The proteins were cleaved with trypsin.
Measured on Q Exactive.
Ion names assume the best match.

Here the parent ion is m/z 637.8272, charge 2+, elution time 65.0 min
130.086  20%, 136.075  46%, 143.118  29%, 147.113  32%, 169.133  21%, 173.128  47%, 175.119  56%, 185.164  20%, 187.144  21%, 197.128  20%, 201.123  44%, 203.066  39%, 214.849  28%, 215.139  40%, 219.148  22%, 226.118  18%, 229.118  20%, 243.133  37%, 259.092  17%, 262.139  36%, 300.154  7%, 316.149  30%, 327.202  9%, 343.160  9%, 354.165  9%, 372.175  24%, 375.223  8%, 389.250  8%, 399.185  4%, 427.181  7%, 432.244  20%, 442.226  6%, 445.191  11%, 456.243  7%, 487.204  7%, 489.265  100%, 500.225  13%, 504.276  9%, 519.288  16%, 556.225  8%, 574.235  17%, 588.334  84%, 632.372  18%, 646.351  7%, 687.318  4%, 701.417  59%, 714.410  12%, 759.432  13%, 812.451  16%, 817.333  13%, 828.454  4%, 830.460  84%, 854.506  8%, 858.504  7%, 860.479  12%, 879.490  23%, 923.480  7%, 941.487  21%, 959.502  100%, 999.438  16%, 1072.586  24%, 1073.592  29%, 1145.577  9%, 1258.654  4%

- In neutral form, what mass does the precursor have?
  Using (m/z − 1.00728) × 2, the mass is 1273.640 Da.

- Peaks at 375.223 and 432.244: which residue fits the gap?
  gap=57.021; residue=glycine (G); residue mass=57.021

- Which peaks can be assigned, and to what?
  y1 at 147.113 | y2 at 262.139 | y3 at 375.223 | y4 at 432.244 | y5 at 489.265 | y6 at 588.334 | y7 at 701.417 | y8 at 830.460 | y9 at 959.502 | y10 at 1072.586 | b2 at 203.066 | b3 at 316.149 | b4 at 445.191 | b5 at 574.235 | b6 at 687.318 | y1-NH3 at 130.086 | y8-H2O at 812.451 | y9-H2O at 941.487 | b4-H2O at 427.181 | b5-H2O at 556.225 | internal-DI-CO at 201.123 | internal-IE-CO at 215.139 | internal-DI at 229.118 | internal-IE at 243.133 | internal-EE at 259.092 | internal-IVGG at 327.202 | internal-GGID at 343.160 | internal-IEE-H2O at 354.165 | internal-IEE at 372.175 | internal-DIEE at 487.204 | y10 M+1 at 1073.592

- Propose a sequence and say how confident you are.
  1. SDIEEIVGGIDK (confidence 99%)

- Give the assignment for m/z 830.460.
  m/z 830.460 is due to y8, that is, the last 8 residues (EIVGGIDK), charge 1+.

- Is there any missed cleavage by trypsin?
  The peptide contains none.

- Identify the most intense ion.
  The signal at m/z 489.265 corresponds to y5, namely the last 5 residues (GGIDK), charge 1+.

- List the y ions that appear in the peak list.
  y1, y2, y3, y4, y5, y6, y7, y8, y9 and y10.